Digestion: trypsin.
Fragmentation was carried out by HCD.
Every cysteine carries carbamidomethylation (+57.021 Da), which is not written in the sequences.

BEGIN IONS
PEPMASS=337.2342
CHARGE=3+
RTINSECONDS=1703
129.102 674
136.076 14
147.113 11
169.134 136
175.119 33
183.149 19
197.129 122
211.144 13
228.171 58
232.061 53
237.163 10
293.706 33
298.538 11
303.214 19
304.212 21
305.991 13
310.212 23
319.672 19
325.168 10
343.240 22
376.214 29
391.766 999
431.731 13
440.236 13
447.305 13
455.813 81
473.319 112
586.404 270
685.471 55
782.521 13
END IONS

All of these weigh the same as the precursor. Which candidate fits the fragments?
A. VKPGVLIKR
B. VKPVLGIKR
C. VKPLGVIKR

The answer is B, VKPVLGIKR.

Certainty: 99%
Identified fragments: internal PV-CO (169.134) | y_1 (175.119) | internal PV (197.129) | b_2-NH3 (211.144) | b_2 (228.171) | y_4²⁺ (237.163) | y_5²⁺ (293.706) | y_2 (303.214) | y_8³⁺ (304.212) | internal PVL (310.212) | y_6²⁺ (343.240) | y_7²⁺ (391.766) | y_8-NH3²⁺ (447.305) | y_8²⁺ (455.813) | y_4 (473.319) | y_5 (586.404) | y_6 (685.471) | y_7 (782.521)